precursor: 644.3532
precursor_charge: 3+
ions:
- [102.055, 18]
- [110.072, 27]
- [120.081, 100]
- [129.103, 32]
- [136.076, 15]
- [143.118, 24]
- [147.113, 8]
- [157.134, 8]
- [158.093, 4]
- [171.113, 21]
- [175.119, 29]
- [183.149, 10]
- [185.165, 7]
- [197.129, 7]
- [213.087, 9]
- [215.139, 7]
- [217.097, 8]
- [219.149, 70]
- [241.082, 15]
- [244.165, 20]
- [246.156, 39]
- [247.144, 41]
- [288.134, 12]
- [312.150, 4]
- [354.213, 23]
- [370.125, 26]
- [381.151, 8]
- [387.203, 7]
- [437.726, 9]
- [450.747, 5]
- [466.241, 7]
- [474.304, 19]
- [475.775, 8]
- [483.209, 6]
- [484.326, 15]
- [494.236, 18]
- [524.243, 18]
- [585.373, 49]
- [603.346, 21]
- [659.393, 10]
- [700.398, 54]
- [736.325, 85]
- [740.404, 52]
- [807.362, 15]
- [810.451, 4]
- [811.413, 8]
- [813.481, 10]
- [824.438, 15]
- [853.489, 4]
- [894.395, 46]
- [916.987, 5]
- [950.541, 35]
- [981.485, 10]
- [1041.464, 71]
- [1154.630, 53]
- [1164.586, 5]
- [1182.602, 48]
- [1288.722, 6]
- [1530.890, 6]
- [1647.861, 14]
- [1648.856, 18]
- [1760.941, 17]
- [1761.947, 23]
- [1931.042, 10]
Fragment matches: 175.119 y1, 474.304 y4, 603.346 y5, 740.404 y6, 853.489 y7, 950.541 y8, 475.775 y8++, 1154.630 y10, 1647.861 y15, 824.438 y15++, 1760.941 y16, 171.113 b2, 158.093 y1-NH3, 143.118 a2, 1931.042 precursor, 381.151 int GADH, 102.055 imm. E, 110.072 imm. H, 120.081 imm. F, 1648.856 y15 isotope, 1761.947 y16 isotope
Peptide: VAIGADHIGFPIHESIVR (99%)
Modified residues: none; Molecular formula: C88H139N25O24; Share of listed intensity explained: 37%; Backbone bonds with an ion: 9 of 17; Source protein: Ribose 5-phosphate isomerase, putative (Tb11.01.0700, Q384D1); Taxon: Trypanosoma brucei; Precursor neutral mass: 1930.038 Da; Order taken from the database: V1-A2, G4-I8, G9-F10, S15-V17

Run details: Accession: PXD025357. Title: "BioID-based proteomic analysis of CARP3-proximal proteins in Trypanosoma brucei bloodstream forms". The specimen is from Trypanosoma brucei. Recorded for this sample: material: cells; time: bloodstream form. Proteolytic enzyme: trypsin. For these measurements the instrument was Q Exactive. Fragment m/z values are singly charged equivalents where a charge could be assigned, and as recorded otherwise.